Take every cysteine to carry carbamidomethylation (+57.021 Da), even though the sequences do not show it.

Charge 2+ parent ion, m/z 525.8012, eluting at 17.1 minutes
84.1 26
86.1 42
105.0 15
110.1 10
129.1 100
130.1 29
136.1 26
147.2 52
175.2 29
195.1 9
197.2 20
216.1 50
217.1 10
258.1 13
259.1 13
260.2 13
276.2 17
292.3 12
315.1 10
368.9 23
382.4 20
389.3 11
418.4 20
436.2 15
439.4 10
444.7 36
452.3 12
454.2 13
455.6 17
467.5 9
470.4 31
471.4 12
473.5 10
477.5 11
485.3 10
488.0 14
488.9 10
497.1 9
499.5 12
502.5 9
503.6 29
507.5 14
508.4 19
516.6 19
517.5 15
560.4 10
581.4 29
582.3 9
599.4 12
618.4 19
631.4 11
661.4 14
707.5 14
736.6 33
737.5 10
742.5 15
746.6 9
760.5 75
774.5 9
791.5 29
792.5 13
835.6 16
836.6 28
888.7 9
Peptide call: SQVHEPLIK
How sure: 99%
Elemental formula: C47H79N13O14
Monoisotopic mass: 1049.5869 Da
Intensity explained: 41%
Protein: Transmembrane protein (TGME49_255410, A0A125YKX2)
Residues: 56-64
Taxon: Toxoplasma gondii
Measured neutral mass: 1049.588 Da
Residues the ladder does not order: S1-Q2, P6-L7
Peak identities: 147.2 y1; 260.2 y2; 470.4 y4; 599.4 y5; 736.6 y6; 368.9 y6(2+); 835.6 y7; 418.4 y7(2+); 216.1 b2; 452.3 b4; 581.4 b5; 791.5 b7; 129.1 y1-18; 86.1 immonium L/I; 110.1 immonium H; 471.4 y4 M+1; 582.3 b5 M+1; 737.5 y6 M+1; 792.5 b7 M+1

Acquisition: Material from Toxoplasma gondii was analysed. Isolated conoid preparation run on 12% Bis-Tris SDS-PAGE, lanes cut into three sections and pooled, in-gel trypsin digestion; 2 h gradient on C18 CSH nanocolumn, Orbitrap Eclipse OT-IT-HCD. Enzymatic digestion was performed using trypsin. The measurements were made on Orbitrap Eclipse. The fragment scans are low resolution (about ±0.5 m/z).